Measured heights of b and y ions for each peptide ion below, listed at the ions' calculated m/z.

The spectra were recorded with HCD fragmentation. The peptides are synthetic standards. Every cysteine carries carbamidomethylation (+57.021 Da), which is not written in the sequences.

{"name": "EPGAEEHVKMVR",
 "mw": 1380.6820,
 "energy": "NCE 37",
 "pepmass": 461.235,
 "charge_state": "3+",
 "peakList": [[175.119,45,"y1+"],[203.118,2,"y3++"],[267.165,2,"y4++"],[274.187,16,"y2+"],[316.699,2,"y5++"],[355.161,1,"b4+"],[385.229,48,"y6++"],[405.228,36,"y3+"],[449.750,13,"y7++"],[484.204,2,"b5+"],[514.271,22,"y8++"],[533.323,100,"y4+"],[549.790,12,"y9++"],[578.301,55,"y10++"],[626.827,1,"y11++"],[632.391,82,"y5+"],[769.450,36,"y6+"],[898.493,12,"y7+"],[1027.535,7,"y8+"]]}

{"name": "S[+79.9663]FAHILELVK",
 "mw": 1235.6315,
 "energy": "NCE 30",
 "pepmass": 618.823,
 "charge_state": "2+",
 "peakList": [[147.113,91,"y1+"],[246.181,35,"y2+"],[315.074,9,"b2+"],[359.265,19,"y3+"],[386.111,11,"b3+"],[426.271,100,"y7++"],[461.790,29,"y8++"],[488.308,15,"y4+"],[523.170,13,"b4+"],[535.324,18,"y9++"],[601.392,52,"y5+"],[636.254,8,"b5+"],[714.476,51,"y6+"],[749.338,5,"b6+"],[851.535,77,"y7+"],[878.381,21,"b7+"],[922.572,15,"y8+"],[991.465,21,"b8+"],[1090.533,8,"b9+"]]}

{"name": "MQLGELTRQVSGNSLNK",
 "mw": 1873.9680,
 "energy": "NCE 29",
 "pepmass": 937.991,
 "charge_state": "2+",
 "peakList": [[147.113,19,"y1+"],[260.106,38,"b2+"],[261.156,56,"y2+"],[461.272,12,"y4+"],[719.368,25,"y7+"],[751.375,25,"b14++"],[808.442,12,"y15++"],[929.487,100,"b8+"],[1057.546,19,"b9+"],[1156.614,31,"b10+"],[1243.646,19,"b11+"],[1414.711,12,"b13+"],[1501.743,12,"b14+"],[1502.792,12,"y14+"],[1614.827,25,"b15+"],[1615.876,19,"y15+"],[1728.870,19,"b16+"]]}

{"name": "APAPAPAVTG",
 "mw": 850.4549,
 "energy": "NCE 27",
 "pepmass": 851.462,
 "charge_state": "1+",
 "peakList": [[169.097,13,"b2+"],[240.134,15,"b3+"],[276.155,3,"y3+"],[337.187,37,"b4+"],[408.224,55,"b5+"],[444.245,97,"y5+"],[505.277,6,"b6+"],[515.282,4,"y6+"],[576.314,20,"b7+"],[612.335,100,"y7+"],[675.382,46,"b8+"],[683.372,15,"y8+"],[776.430,13,"b9+"],[780.425,8,"y9+"]]}

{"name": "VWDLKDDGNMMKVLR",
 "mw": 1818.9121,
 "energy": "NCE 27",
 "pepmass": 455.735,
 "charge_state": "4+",
 "peakList": [[175.119,7,"y1+"],[286.155,6,"b2+"],[288.203,5,"y2+"],[387.271,14,"y3+"],[389.227,2,"y6++"],[401.182,6,"b3+"],[436.225,10,"y11+++"],[473.920,31,"y12+++"],[474.760,10,"y8++"],[512.262,52,"y13+++"],[515.366,18,"y4+"],[532.273,7,"y9++"],[574.289,100,"y14+++"],[589.786,40,"y10++"],[646.407,10,"y5+"],[653.834,24,"y11++"],[710.376,16,"y12++"],[767.889,7,"y13++"],[777.447,2,"y6+"]]}